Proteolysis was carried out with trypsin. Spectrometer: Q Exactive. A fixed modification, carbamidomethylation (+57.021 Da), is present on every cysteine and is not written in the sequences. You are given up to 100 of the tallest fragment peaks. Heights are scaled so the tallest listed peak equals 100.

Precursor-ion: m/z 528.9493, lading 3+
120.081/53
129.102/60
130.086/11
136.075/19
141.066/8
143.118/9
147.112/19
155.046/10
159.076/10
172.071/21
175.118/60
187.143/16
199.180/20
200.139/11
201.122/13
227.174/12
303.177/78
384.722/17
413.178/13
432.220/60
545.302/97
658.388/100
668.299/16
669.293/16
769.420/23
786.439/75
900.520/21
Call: GNTGENLLQLLEQR
Certainty: secure
Other contenders: none found
Modified residues: none
Molecular formula: C66H113N21O24
Precursor mass error: -0.4 ppm
Explained intensity: 70%
Bonds covered: 7 of 13
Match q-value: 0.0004
Neutral mass: 1583.826 Da
Residues whose order the peaks leave open: G1-N2, T3-L8
Fragment matches: 658.388: y5; 545.302: y4; 303.177: y2; 786.439: y6; 432.220: y3; 175.118: y1; 769.420: y6-NH3; 172.071: b2; 199.180: internal LL-CO; 384.722: y6-H2O++; 668.299: b7-H2O; 227.174: internal LL; 155.046: b2-NH3; 159.076: internal TG; 141.066: internal TG-H2O